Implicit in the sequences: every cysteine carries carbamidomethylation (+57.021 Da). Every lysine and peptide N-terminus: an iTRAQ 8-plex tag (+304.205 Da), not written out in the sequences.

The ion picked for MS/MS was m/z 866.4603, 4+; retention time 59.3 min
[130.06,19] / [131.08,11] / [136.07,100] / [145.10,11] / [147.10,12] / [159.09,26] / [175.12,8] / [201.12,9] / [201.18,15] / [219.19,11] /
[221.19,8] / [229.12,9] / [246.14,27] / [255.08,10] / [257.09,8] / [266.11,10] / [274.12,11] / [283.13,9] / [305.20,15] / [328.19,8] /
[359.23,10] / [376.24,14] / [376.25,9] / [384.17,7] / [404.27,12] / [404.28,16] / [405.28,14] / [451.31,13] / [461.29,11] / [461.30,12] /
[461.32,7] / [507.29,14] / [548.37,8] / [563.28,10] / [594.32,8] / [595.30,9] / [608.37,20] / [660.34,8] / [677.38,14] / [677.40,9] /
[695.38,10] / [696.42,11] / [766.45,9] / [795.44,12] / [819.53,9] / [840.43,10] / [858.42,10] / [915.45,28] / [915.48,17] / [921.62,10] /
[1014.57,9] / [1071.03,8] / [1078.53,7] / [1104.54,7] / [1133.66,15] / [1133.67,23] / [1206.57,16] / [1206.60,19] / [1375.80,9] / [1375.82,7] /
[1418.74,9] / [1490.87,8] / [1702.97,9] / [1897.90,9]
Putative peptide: AMSTYGYQIVQTLIVDIEPDTNVKR (99%)
Modifications: only the fixed ones
Chemical formula: C140[13C]14H252N38[15N]2O47S
Monoisotopic mass: 3461.8690 Da
Error: -16.4 ppm
Bond coverage: 14 of 24
Precursor neutral mass: 3461.812 Da
Order not fixed by the main ion series: I9-V10, Q11-L13, V15-D16, I17-E18, P19-D20, T21-R25
Marked peaks:
* 461.29 = y_5++
* 1133.66 = y_7
* 1375.80 = y_9
* 795.44 = y_11++
* 1702.97 = y_12
* 376.25 = b_1
* 507.29 = b_2
* 594.32 = b_3
* 695.38 = b_4
* 858.42 = b_5
* 915.45 = b_6
* 1078.53 = b_7
* 1206.57 = b_8
* 1418.74 = b_10
* 1014.57 = y_15-NH3++
* 840.43 = b_5-H2O
* 328.19 = int(IVD)

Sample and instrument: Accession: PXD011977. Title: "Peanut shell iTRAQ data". The sample under study is from Arachis hypogaea. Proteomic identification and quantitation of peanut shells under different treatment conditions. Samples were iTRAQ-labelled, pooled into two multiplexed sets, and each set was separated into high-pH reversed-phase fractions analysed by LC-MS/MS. Sample conditions: run type: fraction series; material: shell; extract: high-pH reversed-phase peptide fraction; itraq channels: mixed treatment conditions. Digestion: trypsin. Acquisition instrument: TripleTOF 5600.